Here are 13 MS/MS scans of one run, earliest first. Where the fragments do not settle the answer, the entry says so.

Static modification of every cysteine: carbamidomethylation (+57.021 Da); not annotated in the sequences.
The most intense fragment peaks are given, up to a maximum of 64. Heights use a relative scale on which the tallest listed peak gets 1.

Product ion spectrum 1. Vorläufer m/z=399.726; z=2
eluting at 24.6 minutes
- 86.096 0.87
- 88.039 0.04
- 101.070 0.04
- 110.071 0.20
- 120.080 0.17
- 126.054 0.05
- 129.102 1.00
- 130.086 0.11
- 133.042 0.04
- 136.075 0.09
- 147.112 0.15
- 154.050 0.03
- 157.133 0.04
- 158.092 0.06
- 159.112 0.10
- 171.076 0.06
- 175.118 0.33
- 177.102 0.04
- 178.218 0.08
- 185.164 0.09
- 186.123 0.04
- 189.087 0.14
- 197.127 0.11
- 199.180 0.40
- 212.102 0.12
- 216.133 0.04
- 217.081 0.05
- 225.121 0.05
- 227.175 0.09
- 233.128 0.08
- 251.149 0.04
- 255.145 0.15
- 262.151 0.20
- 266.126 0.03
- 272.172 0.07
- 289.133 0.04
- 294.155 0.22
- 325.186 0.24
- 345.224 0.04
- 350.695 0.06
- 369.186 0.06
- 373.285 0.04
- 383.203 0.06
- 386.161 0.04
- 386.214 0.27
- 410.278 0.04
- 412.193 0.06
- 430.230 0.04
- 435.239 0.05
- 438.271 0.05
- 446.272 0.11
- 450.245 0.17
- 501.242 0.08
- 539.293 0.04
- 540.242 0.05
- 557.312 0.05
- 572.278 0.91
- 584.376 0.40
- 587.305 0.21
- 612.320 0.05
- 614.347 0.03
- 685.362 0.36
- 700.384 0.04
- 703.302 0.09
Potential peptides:
#1 ILADNPR: 0.99
Elemental formula: C34H59N11O11 | Backbone bonds with an ion: 6 of 6 | Source protein: Enoyl-CoA delta isomerase 1, mitochondrial (ECI1, P42126) | Order taken from the database: none
Fragment assignments: imm. L/I at 86.096; imm. D at 88.039; y1-17 at 158.092; y1 at 175.118; a2 at 199.180; NP internal at 212.102; b2 at 227.175; y2-17 at 255.145; y2 at 272.172; y3-17 at 369.186; y3 at 386.214; y4 at 501.242; y5 at 572.278; y6 at 685.362

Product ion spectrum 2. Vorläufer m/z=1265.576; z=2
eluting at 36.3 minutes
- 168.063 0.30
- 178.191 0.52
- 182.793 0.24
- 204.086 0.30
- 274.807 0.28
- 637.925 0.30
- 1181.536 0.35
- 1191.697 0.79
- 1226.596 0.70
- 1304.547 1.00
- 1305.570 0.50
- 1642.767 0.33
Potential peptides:
#1 DEDGFLYMVYASQETFGMKLSV: 0.60
#2 other: 0.40
Fragment assignments: y11 at 1226.596; b11 at 1304.547

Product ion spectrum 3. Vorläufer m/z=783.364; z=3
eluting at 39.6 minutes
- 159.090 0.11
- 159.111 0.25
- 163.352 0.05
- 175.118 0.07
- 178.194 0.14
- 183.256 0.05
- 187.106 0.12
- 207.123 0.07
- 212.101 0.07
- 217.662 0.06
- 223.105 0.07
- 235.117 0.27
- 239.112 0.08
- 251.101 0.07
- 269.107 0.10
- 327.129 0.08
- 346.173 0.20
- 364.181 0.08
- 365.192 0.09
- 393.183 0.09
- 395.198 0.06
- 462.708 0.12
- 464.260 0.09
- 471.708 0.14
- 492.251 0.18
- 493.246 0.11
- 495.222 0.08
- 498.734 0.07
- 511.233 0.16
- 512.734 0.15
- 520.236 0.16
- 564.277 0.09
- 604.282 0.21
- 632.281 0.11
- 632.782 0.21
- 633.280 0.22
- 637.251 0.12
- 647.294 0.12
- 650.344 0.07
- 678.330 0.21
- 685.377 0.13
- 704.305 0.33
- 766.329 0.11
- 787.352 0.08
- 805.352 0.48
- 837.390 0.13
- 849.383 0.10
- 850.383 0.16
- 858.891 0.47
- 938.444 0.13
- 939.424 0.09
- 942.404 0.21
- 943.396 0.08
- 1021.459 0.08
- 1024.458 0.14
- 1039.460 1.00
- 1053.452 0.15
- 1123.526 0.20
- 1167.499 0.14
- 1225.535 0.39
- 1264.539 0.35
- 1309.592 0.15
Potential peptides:
#1 YSIMHPGTHVWPHTGPTNCR: 0.99
Elemental formula: C103H150N32O28S2 | Backbone bonds with an ion: 12 of 19 | Source protein: Aspartyl/asparaginyl beta-hydroxylase (ASPH, Q12797) | Order taken from the database: Y1-S2, P6-H9, P16-C19
Fragment assignments: imm. W at 159.090; y1 at 175.118; HP-28 internal at 207.123; a2 at 223.105; HP internal at 235.117; TH internal at 239.112; b2 at 251.101; b3-18 at 346.173; b3 at 364.181; HPGT internal at 393.183; GTHV internal at 395.198; y8-18^2 at 462.708; y8^2 at 471.708; PGTHV internal at 492.251; b4 at 495.222; y9-18^2 at 511.233; b9^2 at 512.734; y9^2 at 520.236; y10-18^2 at 604.282; b5 at 632.281; y5 at 647.294; PGTHVW internal at 678.330; y6 at 704.305; y7-18 at 787.352; y7 at 805.352; y15-17^2 at 850.383; y15^2 at 858.891; y8 at 942.404; y9-18 at 1021.459; b9 at 1024.458; y9 at 1039.460; b10 at 1123.526; y10 at 1225.535; b11 at 1309.592

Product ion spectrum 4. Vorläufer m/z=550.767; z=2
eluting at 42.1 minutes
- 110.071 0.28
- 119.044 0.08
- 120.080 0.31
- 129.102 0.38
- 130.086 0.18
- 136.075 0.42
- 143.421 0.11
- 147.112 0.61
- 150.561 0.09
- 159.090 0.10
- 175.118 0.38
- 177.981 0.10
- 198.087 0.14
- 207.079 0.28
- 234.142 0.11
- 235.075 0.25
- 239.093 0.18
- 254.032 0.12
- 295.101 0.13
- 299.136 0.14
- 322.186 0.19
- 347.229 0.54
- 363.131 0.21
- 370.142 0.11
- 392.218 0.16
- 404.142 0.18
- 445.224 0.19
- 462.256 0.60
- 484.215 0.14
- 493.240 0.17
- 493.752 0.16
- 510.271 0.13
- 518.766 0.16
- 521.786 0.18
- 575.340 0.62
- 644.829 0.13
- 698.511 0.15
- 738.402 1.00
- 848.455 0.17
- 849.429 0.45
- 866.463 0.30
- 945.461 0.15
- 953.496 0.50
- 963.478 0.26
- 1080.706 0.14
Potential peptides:
#1 M(+15.99)SQYLDSLK: 0.99
Elemental formula: C47H77N11O17S | Backbone bonds with an ion: 7 of 8 | Source protein: NADH-cytochrome b5 reductase 1 (CYB5R1, Q9UHQ9) | Order taken from the database: S7-L8
Fragment assignments: y1-18 at 129.102; y1-17 at 130.086; imm. Y at 136.075; y1 at 147.112; a2 at 207.079; b2 at 235.075; b3-64 at 299.136; y3 at 347.229; b3 at 363.131; y4-17 at 445.224; y4 at 462.256; precursor-64^2 at 518.766; y5 at 575.340; y6 at 738.402; y7-18 at 848.455; y7-17 at 849.429; y7 at 866.463; y8 at 953.496

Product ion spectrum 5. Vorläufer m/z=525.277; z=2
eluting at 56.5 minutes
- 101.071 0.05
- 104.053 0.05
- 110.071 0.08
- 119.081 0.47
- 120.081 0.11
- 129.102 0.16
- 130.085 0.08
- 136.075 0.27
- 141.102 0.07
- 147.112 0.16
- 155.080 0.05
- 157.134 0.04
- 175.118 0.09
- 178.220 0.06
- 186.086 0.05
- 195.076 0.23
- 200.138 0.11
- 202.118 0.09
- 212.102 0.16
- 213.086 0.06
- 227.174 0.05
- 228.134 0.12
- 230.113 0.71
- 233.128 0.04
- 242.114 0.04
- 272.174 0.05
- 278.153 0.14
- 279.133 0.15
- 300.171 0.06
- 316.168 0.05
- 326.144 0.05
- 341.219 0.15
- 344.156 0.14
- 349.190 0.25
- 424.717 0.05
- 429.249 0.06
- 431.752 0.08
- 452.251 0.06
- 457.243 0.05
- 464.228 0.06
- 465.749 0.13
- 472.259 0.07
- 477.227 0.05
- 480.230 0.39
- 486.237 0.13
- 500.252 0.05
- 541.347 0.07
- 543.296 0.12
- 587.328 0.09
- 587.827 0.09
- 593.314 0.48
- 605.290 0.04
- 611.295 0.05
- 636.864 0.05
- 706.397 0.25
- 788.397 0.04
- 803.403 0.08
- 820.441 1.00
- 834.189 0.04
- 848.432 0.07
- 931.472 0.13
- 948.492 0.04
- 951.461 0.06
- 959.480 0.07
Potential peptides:
#1 TQNIIMAMK: 0.99
Elemental formula: C44H80N12O13S2 | Backbone bonds with an ion: 8 of 8 | Source protein: Protein unc-13 homolog B (UNC13B, O14795) | Order taken from the database: none
Fragment assignments: imm. Q at 101.071; imm. M at 104.053; y1-18 at 129.102; y1-17 at 130.085; y1 at 147.112; NI-28 internal at 200.138; a2 at 202.118; b2-18 at 212.102; b2-17 at 213.086; II internal at 227.174; NI internal at 228.134; b2 at 230.113; y2 at 278.153; IMA internal at 316.168; b3-18 at 326.144; NII internal at 341.219; b3 at 344.156; y3 at 349.190; IIMA internal at 429.249; b4 at 457.243; NIIM internal at 472.259; y4 at 480.230; y5 at 593.314; y6 at 706.397; y7 at 820.441; y8-17 at 931.472; y8 at 948.492

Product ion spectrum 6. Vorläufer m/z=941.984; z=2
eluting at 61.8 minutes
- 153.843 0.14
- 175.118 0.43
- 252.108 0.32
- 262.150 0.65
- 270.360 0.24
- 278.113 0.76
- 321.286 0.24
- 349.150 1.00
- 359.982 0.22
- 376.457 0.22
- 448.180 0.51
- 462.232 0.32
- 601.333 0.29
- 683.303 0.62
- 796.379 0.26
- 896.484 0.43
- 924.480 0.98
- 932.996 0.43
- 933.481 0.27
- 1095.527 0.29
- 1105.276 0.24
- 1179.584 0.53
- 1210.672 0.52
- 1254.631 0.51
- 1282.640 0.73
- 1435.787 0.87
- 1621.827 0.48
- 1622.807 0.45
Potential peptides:
#1 MCRPQPALQSLPLESR: 0.90
Elemental formula: C79H135N25O24S2 | Backbone bonds with an ion: 5 of 15 | Source protein: Semaphorin-3B (SEMA3B, Q13214) | Order taken from the database: M1-R3, P4-Q5, P6-L11, P12-E14
Fragment assignments: y1 at 175.118; y2 at 262.150; b3 at 448.180; y5 at 601.333; precursor-18^2 at 932.996; precursor-17^2 at 933.481; y11 at 1210.672; b11 at 1282.640; y13 at 1435.787; b14 at 1621.827

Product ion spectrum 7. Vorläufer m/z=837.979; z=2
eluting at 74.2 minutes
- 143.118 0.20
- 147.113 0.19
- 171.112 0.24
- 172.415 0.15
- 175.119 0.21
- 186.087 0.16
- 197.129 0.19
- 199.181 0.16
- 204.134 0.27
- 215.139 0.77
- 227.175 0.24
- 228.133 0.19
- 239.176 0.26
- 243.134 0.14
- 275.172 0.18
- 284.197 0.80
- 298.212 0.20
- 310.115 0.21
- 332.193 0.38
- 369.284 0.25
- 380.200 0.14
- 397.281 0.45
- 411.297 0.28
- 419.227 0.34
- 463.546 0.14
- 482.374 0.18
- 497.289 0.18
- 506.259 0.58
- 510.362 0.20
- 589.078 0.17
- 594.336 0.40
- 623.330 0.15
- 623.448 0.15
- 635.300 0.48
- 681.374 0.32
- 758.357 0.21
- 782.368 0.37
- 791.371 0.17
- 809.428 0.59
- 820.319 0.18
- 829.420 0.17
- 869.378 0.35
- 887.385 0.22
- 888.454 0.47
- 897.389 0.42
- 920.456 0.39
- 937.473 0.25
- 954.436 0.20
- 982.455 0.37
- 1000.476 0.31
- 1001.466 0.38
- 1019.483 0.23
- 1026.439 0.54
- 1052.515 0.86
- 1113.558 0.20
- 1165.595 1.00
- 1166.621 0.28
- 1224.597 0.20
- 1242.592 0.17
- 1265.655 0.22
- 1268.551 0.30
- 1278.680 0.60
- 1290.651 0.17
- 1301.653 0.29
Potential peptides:
#1 VALLLLDQGASPHAAAK: 0.99
Elemental formula: C75H127N21O22 | Backbone bonds with an ion: 11 of 16 | Source protein: Ankyrin-3 (ANK3, Q12955) | Order taken from the database: V1-A2, G9-A10, H13-A16
Fragment assignments: a2 at 143.118; y1 at 147.113; b2 at 171.112; b3 at 284.197; ALL internal at 298.212; a4 at 369.284; b4 at 397.281; ALLL internal at 411.297; y5 at 497.289; b5 at 510.362; y6 at 594.336; b6 at 623.448; y7 at 681.374; y9 at 809.428; y10-17 at 920.456; y10 at 937.473; y11 at 1052.515; y12 at 1165.595; y13 at 1278.680
Likely interfering peptide: EIETYHNLLEGGQEDFESSGAGK, 3+, precursor 837.38. Ions: y2 at 204.134; b2 at 243.134; y3 at 275.172; y4 at 332.193; y5 at 419.227; y6 at 506.259; y7 at 635.300; y8 at 782.368; b7 at 887.385; y9 at 897.389; b8 at 1000.476; y10 at 1026.439; b9 at 1113.558; b10 at 1242.592

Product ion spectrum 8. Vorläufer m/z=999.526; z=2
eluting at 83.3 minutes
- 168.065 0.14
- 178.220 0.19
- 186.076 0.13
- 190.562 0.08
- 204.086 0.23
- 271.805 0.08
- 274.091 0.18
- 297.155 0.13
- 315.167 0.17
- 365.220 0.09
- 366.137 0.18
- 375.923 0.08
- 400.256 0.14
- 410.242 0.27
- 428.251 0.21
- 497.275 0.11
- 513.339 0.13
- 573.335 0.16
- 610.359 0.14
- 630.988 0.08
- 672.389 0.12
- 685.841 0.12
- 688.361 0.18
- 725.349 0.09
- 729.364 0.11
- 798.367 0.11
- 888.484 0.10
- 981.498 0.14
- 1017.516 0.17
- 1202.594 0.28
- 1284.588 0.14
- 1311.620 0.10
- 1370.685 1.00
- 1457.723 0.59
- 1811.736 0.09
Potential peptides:
#1 LSLGGISPAGQETVDANLQK: 0.90
Elemental formula: C85H144N24O31 | Backbone bonds with an ion: 8 of 19 | Source protein: Metaxin-3 (MTX3, Q5HYI7) | Order taken from the database: L1-G5, P8-A9, G10-Q11, T13-V14, A16-K20
Fragment assignments: SLGG internal at 315.167; a5 at 400.256; b5-18 at 410.242; b5 at 428.251; y5 at 573.335; b7-18 at 610.359; y13^2 at 685.841; y6 at 688.361; y14^2 at 729.364; y8 at 888.484; y9 at 1017.516; y11 at 1202.594; y13 at 1370.685; y14 at 1457.723

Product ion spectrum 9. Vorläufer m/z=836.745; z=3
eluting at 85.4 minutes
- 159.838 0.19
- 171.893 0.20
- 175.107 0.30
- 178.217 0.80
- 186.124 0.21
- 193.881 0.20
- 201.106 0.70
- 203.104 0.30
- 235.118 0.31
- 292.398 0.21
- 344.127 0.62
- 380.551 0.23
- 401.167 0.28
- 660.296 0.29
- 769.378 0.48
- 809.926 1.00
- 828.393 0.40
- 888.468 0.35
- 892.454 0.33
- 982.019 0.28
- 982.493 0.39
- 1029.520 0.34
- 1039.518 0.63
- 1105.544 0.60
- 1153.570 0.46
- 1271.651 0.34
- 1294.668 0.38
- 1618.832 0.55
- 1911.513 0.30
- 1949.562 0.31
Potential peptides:
#1 TTPMDSTGVPHILEHTVLCGSQK: 0.90
Elemental formula: C106H174N30O36S2 | Backbone bonds with an ion: 7 of 22 | Source protein: Presequence protease, mitochondrial (PITRM1, Q5JRX3) | Order taken from the database: P3-M4, S6-V9, P10-I12, L13-E14, T16-K23
Fragment assignments: a2 at 175.107; b2 at 203.104; PMD internal at 344.127; y14^2 at 809.926; y8 at 892.454; y18^2 at 982.019; y9 at 1029.520; y19^2 at 1039.518; y21^2 at 1153.570; y11 at 1271.651; y14 at 1618.832

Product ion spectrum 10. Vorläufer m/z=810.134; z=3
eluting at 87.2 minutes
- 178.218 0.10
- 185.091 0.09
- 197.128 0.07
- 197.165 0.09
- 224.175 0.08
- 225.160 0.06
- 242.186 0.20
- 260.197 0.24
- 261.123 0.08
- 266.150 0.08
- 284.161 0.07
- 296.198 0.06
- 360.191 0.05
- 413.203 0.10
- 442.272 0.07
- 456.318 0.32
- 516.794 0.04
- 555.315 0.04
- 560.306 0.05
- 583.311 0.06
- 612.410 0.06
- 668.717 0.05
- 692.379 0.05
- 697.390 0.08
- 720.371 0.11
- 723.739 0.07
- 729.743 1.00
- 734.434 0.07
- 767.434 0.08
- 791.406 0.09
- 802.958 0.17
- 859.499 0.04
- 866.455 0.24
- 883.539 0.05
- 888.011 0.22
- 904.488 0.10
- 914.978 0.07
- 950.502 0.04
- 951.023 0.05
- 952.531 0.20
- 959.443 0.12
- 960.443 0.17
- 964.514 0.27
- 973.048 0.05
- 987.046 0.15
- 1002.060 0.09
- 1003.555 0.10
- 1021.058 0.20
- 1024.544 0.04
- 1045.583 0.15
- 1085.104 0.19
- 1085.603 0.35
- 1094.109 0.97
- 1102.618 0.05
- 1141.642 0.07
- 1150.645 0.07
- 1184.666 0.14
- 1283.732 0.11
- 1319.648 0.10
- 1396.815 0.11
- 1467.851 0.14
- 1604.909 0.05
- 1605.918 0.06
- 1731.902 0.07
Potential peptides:
#1 KLPSVEGLHAIVVSDRDGVPVIK: 0.99
Elemental formula: C109H186N30O32 | Backbone bonds with an ion: 18 of 22 | Source protein: Ragulator complex protein LAMTOR3 (LAMTOR3, Q9UHA4) | Order taken from the database: S14-D15, R16-D17, G18-V19, P20-V21
Fragment assignments: PS internal at 185.091; VP internal at 197.128; b2-18 at 224.175; b2-17 at 225.160; b2 at 242.186; y2 at 260.197; PSV-18 internal at 266.150; PSV internal at 284.161; VPV internal at 296.198; PSVE internal at 413.203; y8^2 at 442.272; y4 at 456.318; b10^2 at 516.794; PSVEGL internal at 583.311; y6 at 612.410; y20^3 at 697.390; y21^3 at 729.743; y14^2 at 734.434; y22^3 at 767.434; y15^2 at 802.958; y16^2 at 859.499; y8 at 883.539; y17^2 at 888.011; y18^2 at 952.531; b19^2 at 987.046; y19^2 at 1002.060; y20^2 at 1045.583; b21^2 at 1085.104; y10 at 1085.603; y21^2 at 1094.109; b22^2 at 1141.642; y22^2 at 1150.645; y11 at 1184.666; y12 at 1283.732; y13 at 1396.815; y14 at 1467.851; y15 at 1604.909; y15 iso1 at 1605.918

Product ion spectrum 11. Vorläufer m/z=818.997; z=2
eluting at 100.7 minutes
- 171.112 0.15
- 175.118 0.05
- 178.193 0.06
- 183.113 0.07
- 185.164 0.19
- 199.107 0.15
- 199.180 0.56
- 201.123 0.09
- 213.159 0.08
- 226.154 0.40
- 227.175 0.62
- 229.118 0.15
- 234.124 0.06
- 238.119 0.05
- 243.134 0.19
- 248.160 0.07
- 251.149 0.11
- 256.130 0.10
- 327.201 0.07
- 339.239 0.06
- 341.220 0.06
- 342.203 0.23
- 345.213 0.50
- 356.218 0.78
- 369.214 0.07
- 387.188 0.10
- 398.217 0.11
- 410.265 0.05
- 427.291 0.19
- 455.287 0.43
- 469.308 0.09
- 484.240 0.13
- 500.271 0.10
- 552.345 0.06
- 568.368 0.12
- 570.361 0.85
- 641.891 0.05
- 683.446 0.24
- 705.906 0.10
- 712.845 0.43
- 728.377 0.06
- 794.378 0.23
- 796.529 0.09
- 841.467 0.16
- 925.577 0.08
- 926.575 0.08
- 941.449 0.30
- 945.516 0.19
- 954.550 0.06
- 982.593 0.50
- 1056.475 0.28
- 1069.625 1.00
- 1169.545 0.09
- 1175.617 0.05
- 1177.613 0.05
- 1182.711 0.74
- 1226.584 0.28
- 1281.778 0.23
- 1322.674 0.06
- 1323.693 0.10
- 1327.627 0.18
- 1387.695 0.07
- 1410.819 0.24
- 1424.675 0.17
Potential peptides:
#1 LLEVLSGEILPKPTK: 0.99
Elemental formula: C76H133N17O22 | Backbone bonds with an ion: 11 of 14 | Source protein: Spectrin beta chain, non-erythrocytic 2 (SPTBN2, O15020) | Order taken from the database: P11-K12, T14-K15
Fragment assignments: PT-28 internal at 171.112; LS-18 internal at 183.113; VL-28 internal at 185.164; PT internal at 199.107; a2 at 199.180; LS internal at 201.123; VL internal at 213.159; PK internal at 226.154; b2 at 227.175; EV internal at 229.118; LE internal at 243.134; y2 at 248.160; y3-18 at 327.201; LPK internal at 339.239; LEV internal at 342.203; y3 at 345.213; b3 at 356.218; LSGE internal at 387.188; a4 at 427.291; b4 at 455.287; y5-18 at 552.345; b5 at 568.368; y5 at 570.361; y6 at 683.446; y7 at 796.529; b8 at 841.467; y8 at 925.577; y8 iso1 at 926.575; b9 at 954.550; y9 at 982.593; y10 at 1069.625; y11 at 1182.711; y12 at 1281.778; y13 at 1410.819

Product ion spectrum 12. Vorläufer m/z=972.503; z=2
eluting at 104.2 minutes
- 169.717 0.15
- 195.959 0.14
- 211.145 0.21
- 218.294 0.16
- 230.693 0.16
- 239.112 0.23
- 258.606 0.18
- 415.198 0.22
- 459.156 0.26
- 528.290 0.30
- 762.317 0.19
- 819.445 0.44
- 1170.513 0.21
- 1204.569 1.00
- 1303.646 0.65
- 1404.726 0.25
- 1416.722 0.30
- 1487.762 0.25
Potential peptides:
#1 IPVM(+15.99)ALVGNDAGWTQISR: 0.90
Elemental formula: C85H138N24O26S | Backbone bonds with an ion: 5 of 17 | Source protein: 2-hydroxyacyl-CoA lyase 2 (ILVBL, A1L0T0) | Order taken from the database: I1-P2, V3-M4, G8-R18
Fragment assignments: b2 at 211.145; b5 at 528.290; y11 at 1204.569; y12 at 1303.646; y13 at 1416.722; y14 at 1487.762

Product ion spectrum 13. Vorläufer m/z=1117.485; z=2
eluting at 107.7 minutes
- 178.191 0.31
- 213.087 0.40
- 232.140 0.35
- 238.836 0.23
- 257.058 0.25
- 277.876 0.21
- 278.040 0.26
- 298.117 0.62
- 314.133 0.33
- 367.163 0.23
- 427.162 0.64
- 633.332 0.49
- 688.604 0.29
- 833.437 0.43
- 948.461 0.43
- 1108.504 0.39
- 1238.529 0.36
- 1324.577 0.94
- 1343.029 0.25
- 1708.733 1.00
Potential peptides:
#1 (-17.03)-QWEVPDTASECDSLNSSIGR: 0.90
Elemental formula: C92H140N26O37S | Backbone bonds with an ion: 9 of 19 | Source protein: Stromal interaction molecule 2 (STIM2, Q9P246) | Order taken from the database: Q1-W2, P5-A8, S9-E10, S13-L14, N15-I18, G19-R20
Fragment assignments: PD internal at 213.087; y2 at 232.140; b2 at 298.117; PDT internal at 314.133; b3 at 427.162; y6 at 633.332; y8 at 833.437; y9 at 948.461; y10 at 1108.504; y12 at 1324.577; y16 at 1708.733

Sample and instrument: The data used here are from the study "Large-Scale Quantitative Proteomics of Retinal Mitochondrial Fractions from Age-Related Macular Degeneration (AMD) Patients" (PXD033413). The sample was taken from Homo sapiens. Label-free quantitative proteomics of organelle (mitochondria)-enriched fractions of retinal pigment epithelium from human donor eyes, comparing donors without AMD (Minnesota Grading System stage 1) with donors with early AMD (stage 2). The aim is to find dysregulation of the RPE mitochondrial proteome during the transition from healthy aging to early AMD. Sample conditions: material: retinal pigment epithelium, organelle-enriched fraction; clinical group: no AMD (Minnesota Grading System stage 1). The proteins had been digested by trypsin. The mass spectrometer was Orbitrap Fusion Lumos.